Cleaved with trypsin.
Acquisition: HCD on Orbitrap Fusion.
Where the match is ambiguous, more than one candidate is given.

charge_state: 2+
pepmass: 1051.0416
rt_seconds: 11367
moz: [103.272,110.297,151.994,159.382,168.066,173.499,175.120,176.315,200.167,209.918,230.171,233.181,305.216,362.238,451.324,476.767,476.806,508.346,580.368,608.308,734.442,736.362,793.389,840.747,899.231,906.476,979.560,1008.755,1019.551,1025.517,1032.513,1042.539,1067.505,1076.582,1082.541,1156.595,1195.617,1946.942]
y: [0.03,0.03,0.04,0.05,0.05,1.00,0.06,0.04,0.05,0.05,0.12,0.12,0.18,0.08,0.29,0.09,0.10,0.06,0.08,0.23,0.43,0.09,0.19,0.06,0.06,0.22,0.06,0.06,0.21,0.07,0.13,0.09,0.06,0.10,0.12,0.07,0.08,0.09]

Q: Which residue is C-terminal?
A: Lysine, symbol K.

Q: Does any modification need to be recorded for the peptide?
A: Yes, the peptide is modified: a TMTpro tag on the N-terminus, carbamidomethylation on C10 and a TMTpro tag on K14.

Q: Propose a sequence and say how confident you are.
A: (+304.21)-GMDQGLLGMC(+57.02)PGEK(+304.21) (0.99)

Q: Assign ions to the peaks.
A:
305.216 tag ion
362.238 b1
451.324 y1
580.368 y2
608.308 b3
734.442 y4
736.362 b4
793.389 b5
906.476 b6
1019.551 b7
1025.517 y6
1042.539 prec-NH3++
1076.582 b8
1082.541 y7
1195.617 y8

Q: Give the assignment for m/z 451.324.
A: Peak at m/z 451.324, assigned y1: the last residue (K), charge 1+.

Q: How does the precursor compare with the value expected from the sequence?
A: Calculation gives m/z 1051.0404, hence an error of +1.1 ppm.

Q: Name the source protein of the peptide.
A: Peptidyl-prolyl cis-trans isomerase FKBP10 (Fkbp10, Q61576), residues 212 to 225.